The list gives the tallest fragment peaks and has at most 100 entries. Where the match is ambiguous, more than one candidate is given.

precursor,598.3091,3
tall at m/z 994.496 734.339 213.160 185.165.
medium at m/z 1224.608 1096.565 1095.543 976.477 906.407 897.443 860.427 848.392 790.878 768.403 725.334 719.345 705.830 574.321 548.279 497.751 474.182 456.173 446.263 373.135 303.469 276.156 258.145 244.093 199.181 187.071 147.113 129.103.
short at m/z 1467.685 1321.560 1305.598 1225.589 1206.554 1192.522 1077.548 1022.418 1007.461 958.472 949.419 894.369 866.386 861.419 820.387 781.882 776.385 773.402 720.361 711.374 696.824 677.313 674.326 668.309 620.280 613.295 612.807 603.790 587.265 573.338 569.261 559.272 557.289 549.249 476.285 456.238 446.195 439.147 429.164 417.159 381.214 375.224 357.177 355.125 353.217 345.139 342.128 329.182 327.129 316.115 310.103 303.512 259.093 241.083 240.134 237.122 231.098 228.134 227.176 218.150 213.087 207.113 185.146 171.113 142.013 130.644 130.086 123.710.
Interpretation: VLIGGEETPEGHQAVEK, 99%
Elemental formula: C77H125N21O28
Theoretical neutral mass: 1791.9003 Da
Bonds covered: 14 of 16
Source protein: UDP-glucose 6-dehydrogenase (sgl, O02373)
Residues: 174-190
Protein's organism: Drosophila melanogaster
Measured neutral mass: 1791.905 Da
Order not fixed by the main ion series: V1-L2
What each peak is: y1-H2O 129.10, y1-NH3 130.09, y1 147.11, int. IG 171.11, a2 185.17, int. GE 187.07, int. LI-CO 199.18, int. ET-H2O 213.09, b2 213.16, int. LI 227.18, int. IGG 228.13, int. ET 231.10, int. EE-H2O 241.08, int. GGE 244.09, y2-H2O 258.15, int. EE 259.09, y2 276.16, int. GEE 316.12, int. IGGE 357.18, int. GGEE 373.14, y3 375.22, y4 446.26, y9²⁺ 497.75, y10²⁺ 548.28, y5-NH3 557.29, y5 574.32, y11-H2O²⁺ 603.79, int. PEGHQA 620.28, y12-H2O²⁺ 668.31, b13²⁺ 674.33, y12²⁺ 677.31, y13-H2O²⁺ 696.82, y13²⁺ 705.83, y6 711.37, y14-H2O²⁺ 725.33, y14²⁺ 734.34, y7 768.40, y15-H2O²⁺ 781.88, y15²⁺ 790.88, y8 897.44, y9-H2O 976.48, y9 994.50, y10 1095.54, y14 1467.69

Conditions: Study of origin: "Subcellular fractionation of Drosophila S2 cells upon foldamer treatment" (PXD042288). The material is from Drosophila melanogaster. Conditions of this sample: material: cultured cells; medium: Schneider's Drosophila medium; time: 48 h. The sample was digested using trypsin. MS instrument: Q Exactive HF | fragmentation: HCD.